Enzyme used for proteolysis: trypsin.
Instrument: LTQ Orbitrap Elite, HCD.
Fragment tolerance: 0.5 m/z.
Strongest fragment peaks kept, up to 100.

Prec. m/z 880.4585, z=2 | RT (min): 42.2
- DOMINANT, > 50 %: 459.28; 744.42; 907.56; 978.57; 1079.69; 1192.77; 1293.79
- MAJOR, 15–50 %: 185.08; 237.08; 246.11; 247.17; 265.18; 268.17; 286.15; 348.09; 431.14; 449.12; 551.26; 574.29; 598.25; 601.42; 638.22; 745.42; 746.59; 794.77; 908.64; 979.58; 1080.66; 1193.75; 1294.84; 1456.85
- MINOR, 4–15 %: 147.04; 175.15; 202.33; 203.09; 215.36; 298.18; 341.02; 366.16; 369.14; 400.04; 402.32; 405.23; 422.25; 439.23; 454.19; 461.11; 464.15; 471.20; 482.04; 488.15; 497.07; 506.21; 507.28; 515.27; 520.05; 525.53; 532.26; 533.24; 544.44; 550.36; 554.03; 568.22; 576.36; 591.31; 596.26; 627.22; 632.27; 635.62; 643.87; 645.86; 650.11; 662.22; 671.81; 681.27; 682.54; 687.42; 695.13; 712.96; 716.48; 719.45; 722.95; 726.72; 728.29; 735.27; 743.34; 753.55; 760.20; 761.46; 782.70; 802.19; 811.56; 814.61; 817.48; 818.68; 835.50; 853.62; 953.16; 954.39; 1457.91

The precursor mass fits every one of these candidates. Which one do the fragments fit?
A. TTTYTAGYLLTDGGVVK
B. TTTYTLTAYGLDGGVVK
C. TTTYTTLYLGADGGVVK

TTTYTLTAYGLDGGVVK, option B.

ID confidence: almost certain, 99%
Fragment ions:
147.04	y1
246.11	y2
402.32	y4
459.28	y5
574.29	y6
687.42	y7
744.42	y8
907.56	y9
978.57	y10
1079.69	y11
1192.77	y12
1293.79	y13
1456.85	y14
203.09	b2
568.22	b5
681.27	b6
853.62	b8
185.08	b2-H2O
286.15	b3-H2O
449.12	b4-H2O
550.36	b5-H2O
835.50	b8-H2O
175.15	a2
439.23	a4
745.42	y8 isotope
908.64	y9 isotope
979.58	y10 isotope
1080.66	y11 isotope
1193.75	y12 isotope
1294.84	y13 isotope
1457.91	y14 isotope